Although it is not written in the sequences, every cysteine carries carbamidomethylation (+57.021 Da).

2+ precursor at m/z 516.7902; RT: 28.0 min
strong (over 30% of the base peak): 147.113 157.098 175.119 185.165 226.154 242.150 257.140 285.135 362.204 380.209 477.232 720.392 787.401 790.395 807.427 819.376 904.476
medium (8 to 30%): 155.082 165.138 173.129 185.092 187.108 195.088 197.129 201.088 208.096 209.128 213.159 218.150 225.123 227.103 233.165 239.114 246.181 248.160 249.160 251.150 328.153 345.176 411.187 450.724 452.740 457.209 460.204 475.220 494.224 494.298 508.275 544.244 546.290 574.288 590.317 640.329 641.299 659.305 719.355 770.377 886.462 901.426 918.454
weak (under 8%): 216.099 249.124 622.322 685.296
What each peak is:
147.113	y1
246.181	y2
494.298	y4
720.392	y6
807.427	y7
904.476	y8
452.740	y8^2
226.154	b2
640.329	b6
787.401	b7
886.462	b8
790.395	y7-17
209.128	b2-17
622.322	b6-18
770.377	b7-17
508.275	parent-17^2
411.187	internal PSPE
475.220	internal PETF
477.232	internal ETFV
574.288	internal PETFV
659.305	internal PSPETF
Assignment: KPSPETFVK (confidence 0.99)
Mods: none | Formula: C48H77N11O14 | Bonds covered: 7 of 8 | From protein: Very-long-chain 3-oxoacyl-CoA reductase (HSD17B12, F6Q4Z8) | Protein positions: 247-255 | Species: Equus caballus | Peptide ends: one end was not made by the enzyme

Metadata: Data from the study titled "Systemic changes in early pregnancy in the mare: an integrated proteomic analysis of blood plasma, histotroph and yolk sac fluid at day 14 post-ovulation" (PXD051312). The sample under study is from Equus caballus. Cleavage enzyme: trypsin. Fragment ions were generated by HCD.